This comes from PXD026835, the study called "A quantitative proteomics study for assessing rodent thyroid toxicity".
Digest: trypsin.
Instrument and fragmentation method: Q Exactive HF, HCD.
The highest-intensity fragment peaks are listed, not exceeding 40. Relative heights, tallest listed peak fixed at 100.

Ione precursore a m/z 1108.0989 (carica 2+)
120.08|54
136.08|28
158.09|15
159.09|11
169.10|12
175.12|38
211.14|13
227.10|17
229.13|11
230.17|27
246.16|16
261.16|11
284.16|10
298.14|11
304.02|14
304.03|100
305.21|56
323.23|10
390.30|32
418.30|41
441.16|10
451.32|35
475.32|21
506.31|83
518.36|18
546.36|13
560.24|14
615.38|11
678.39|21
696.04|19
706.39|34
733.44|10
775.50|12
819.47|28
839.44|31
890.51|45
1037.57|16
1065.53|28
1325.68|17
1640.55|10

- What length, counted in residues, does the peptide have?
  17 residues long.

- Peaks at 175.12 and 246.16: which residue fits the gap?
  With a residue mass of 71.04, alanine (A) matches the gap of 71.04.

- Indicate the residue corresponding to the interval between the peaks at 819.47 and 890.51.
  Measured gap 71.04 versus residue mass 71.04: a match to alanine (A).

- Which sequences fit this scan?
  * (+304.21)-LGAC(+57.02)LAFLPEAFDFIAR 99%

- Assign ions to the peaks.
  imm F = 120.08, y1-NH3 = 158.09, y1 = 175.12, internal LP = 211.14, internal PE = 227.10, y2-NH3 = 229.13, y2 = 246.16, internal FL = 261.16, internal PEA = 298.14, whole tag = 305.21, a1 = 390.30, b1 = 418.30, b2 = 475.32, y4 = 506.31, a3 = 518.36, b3 = 546.36, internal PEAFD = 560.24, a4 = 678.39, b4 = 706.39, b5 = 819.47, y7 = 839.44, b6 = 890.51, b7 = 1037.57, y9 = 1065.53, y11 = 1325.68

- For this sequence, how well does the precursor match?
  The calculated value is m/z 1108.0989, and the resulting error is 0.0 ppm.